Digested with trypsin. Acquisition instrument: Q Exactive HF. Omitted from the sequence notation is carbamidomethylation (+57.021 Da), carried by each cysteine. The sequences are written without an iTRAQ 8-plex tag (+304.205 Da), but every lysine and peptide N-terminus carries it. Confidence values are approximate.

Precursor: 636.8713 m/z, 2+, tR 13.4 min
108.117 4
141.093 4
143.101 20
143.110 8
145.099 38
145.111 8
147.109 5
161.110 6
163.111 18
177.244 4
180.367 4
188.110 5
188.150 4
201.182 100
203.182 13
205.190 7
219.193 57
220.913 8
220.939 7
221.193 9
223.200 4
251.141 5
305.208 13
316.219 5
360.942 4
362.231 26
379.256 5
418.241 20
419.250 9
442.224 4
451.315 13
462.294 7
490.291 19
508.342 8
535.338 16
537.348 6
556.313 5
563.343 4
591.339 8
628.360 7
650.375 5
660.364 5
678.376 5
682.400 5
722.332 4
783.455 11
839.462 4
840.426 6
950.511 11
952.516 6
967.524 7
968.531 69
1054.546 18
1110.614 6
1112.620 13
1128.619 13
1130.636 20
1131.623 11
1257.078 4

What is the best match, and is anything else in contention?
- GQTSSGK: 98%

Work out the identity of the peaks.
b1 (362.23), y1 (451.32), a2 (462.29), b2 (490.29), y2 (508.34), a3 (563.34), b3 (591.34), precursor-NH3^2+ (628.36), a4 (650.38), b4-H2O (660.36), b4 (678.38), y4 (682.40), y5 (783.46)

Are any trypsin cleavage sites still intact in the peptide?
Missed cleavages: none.

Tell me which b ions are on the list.
b1, b2, b3 and b4.

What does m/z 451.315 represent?
You are looking at y1 at m/z 451.315, which corresponds to the last residue (K), charge 1+.

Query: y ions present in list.
y1, y2, y4 and y5.